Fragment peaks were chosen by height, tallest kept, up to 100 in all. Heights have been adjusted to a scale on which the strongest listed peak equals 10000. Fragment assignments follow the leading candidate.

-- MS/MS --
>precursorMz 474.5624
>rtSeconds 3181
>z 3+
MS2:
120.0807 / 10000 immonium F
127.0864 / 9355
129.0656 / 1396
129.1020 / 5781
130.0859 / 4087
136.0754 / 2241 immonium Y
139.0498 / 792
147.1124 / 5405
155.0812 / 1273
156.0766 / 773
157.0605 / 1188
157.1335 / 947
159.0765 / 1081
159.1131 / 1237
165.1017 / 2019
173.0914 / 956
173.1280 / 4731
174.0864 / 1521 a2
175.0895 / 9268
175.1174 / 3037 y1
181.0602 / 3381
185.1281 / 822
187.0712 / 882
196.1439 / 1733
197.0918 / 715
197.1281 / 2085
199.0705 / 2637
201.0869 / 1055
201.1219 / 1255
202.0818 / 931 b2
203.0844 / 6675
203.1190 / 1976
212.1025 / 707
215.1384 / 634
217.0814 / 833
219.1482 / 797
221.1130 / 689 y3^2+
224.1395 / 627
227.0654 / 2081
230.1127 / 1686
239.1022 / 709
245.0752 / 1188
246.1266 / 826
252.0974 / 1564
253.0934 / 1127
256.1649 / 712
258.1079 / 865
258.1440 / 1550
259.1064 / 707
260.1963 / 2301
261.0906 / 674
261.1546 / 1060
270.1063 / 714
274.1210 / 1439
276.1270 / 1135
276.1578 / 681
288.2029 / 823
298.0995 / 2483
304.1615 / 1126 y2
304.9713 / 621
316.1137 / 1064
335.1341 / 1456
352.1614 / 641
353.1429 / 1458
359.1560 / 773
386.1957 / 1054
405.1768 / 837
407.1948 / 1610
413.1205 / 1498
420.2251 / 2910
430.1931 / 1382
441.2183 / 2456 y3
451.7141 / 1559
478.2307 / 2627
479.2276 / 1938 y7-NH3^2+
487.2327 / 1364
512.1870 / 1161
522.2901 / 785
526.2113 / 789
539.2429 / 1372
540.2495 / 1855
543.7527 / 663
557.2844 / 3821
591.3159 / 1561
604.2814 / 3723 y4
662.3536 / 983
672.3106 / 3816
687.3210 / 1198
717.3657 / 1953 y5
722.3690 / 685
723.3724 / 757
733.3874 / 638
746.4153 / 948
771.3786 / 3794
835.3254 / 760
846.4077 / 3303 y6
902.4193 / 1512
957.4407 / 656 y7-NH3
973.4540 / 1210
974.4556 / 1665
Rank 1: NSVFQEIYHER, 0.99
Monoisotopic mass: 1420.6735 Da | Error: -5.7 ppm | Bonds covered: 7 of 10 | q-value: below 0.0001 | Protein's organism: Mus musculus | Precursor neutral mass: 1420.665 Da
Apparently also in the isolation window: EDAMAMVDHC(cam)LK, charge 3, m/z 473.87; its peaks: y1 147.1124, b2 245.0752, y2 260.1963, b3 316.1137, y3 420.2251, y4 557.2844, y5 672.3106, y6 771.3786, y7 902.4193, y8 973.4540

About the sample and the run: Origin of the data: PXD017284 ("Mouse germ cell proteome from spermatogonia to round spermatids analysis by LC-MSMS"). The sample under study is from Mus musculus. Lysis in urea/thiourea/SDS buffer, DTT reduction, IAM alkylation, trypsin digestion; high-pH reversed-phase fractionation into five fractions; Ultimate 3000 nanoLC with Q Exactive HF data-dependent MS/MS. Recorded for this sample: material: male germ cells; fraction: fraction 1. The proteins were cleaved with trypsin. Tandem mass spectra were obtained on Q Exactive HF by means of HCD fragmentation.